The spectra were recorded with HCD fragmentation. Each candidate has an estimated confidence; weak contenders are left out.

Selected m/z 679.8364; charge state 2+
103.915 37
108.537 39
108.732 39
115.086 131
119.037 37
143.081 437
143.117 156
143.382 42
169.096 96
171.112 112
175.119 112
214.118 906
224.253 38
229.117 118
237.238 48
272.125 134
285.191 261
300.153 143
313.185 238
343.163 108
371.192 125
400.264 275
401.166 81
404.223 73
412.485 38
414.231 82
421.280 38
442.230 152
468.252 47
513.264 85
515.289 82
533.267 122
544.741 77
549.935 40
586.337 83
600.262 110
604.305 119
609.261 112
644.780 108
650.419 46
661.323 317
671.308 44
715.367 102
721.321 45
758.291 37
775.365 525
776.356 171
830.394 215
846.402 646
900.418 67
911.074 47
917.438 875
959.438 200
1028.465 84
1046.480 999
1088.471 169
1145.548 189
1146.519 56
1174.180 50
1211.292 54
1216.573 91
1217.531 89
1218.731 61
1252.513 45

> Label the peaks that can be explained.
y1 (175.119); y3 (404.223); y4 (533.267); y5 (604.305); y6 (661.323); y7 (775.365); y8 (846.402); y9 (917.438); y10 (1046.480); y11 (1145.548); b2 (143.081); b3 (214.118); b4 (313.185); b5 (442.230); b6 (513.264); y9-NH3 (900.418); y10-H2O (1028.465); a2 (115.086); a4 (285.191); a5 (414.231); AV-CO internal (143.117); AV internal (171.112); VE internal (229.117); EAA internal (272.125); AVE internal (300.153); AAVE internal (371.192)

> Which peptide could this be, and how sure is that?
AAAVEAANGAEQTR
Conf.: 99%

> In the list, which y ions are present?
y1, y3, y4, y5, y6, y7, y8, y9, y10 and y11.